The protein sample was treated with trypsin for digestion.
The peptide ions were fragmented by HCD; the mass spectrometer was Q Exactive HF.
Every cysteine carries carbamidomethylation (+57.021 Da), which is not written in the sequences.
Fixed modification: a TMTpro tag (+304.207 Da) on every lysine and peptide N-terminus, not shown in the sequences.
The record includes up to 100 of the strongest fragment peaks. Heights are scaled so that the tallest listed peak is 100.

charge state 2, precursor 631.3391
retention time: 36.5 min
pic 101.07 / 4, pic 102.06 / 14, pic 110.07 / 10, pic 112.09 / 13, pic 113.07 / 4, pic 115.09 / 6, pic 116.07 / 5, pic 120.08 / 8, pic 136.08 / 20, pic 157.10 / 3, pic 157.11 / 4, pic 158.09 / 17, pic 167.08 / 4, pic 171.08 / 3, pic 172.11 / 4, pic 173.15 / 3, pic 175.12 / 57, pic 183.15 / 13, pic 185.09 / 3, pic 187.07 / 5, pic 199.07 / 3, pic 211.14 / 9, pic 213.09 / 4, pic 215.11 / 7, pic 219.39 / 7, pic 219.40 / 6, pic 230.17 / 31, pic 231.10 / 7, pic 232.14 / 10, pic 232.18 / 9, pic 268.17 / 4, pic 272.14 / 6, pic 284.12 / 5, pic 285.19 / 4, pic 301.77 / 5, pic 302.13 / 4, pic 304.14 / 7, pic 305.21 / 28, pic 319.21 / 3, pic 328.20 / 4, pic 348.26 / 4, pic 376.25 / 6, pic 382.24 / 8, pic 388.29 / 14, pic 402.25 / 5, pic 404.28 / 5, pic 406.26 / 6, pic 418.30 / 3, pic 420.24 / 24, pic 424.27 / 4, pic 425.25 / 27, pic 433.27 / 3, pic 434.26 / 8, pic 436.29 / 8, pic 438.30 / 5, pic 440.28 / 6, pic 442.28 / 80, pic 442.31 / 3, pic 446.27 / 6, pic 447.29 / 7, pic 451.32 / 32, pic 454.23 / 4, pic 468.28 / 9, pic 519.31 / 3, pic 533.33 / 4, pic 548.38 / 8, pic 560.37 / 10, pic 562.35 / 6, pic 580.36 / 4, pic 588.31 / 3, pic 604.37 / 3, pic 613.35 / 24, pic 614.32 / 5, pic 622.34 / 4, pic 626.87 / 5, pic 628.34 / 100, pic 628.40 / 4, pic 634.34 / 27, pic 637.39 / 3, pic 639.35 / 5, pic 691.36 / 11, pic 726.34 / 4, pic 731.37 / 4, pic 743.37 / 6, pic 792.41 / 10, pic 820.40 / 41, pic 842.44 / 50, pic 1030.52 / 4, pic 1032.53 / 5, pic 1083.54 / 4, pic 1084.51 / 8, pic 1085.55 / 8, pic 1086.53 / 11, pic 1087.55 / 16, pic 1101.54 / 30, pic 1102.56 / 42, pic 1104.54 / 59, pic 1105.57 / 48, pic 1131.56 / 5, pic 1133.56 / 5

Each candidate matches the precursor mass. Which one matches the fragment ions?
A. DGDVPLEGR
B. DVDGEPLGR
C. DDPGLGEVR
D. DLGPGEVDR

Choice B, DVDGEPLGR. Matches (b and y ions) = 7 for A, 12 for B, 4 for C and 5 for D.

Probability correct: 99%
Assignments:
ion	m/z
y6	628.34
y4	442.28
y1	175.12
y8	842.44
b5	820.40
intact tag	305.21
y4-NH3	425.25
b3	634.34
b1	420.24
y1-NH3	158.09
b8	1087.55
Imm-E	102.06
Imm-R-NH3	112.09
b4	691.36
a5	792.41
y2	232.14
y2-NH3	215.11
y7	743.37
internal GEP	284.12
precursor-H2O^2	622.34
y1-H2O	157.11
internal PLG	268.17
y3-NH3	328.20
y7-NH3	726.34
y4-H2O	424.27
b2	519.31